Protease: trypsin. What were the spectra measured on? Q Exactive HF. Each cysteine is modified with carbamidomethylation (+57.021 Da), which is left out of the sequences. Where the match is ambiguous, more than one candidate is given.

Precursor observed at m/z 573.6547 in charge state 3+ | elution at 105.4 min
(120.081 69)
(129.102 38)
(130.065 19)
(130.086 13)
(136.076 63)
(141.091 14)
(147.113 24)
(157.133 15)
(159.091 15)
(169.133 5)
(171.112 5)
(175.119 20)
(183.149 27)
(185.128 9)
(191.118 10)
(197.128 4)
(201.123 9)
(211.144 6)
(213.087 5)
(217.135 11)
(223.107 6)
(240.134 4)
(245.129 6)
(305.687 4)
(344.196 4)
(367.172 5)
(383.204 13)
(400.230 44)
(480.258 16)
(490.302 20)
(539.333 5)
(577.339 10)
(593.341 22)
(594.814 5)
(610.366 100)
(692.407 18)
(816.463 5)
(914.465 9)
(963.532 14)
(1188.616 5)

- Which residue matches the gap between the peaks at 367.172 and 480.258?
  A gap of 113.086 fits leucine or isoleucine (L/I), residue mass 113.084.

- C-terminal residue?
  Lysine, written K.

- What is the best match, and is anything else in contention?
  ASAHIIVLSSYSPFVK
Chance of being right: 99%
Other candidates: none

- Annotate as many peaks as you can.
  imm. F (120.08); y1-H2O (129.10); y1-NH3 (130.09); imm. Y (136.08); y1 (147.11); y3 2+ (197.13); PFV internal (344.20); b4 (367.17); b5 (480.26); y4 (490.30); y5 (577.34); b6 (593.34); b7 (692.41); y8 (914.47)

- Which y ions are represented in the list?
  y1, y3, y4, y5 and y8.

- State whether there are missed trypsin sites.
  The peptide contains none.

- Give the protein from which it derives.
  Purple acid phosphatase (Pap3, Q6YGT9), residues 307 to 322; the same sequence is also encoded elsewhere (other genes: 1).

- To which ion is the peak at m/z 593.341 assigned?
  The ion at m/z 593.341 is b6, corresponding to the first 6 residues (ASAHII), charge 1+.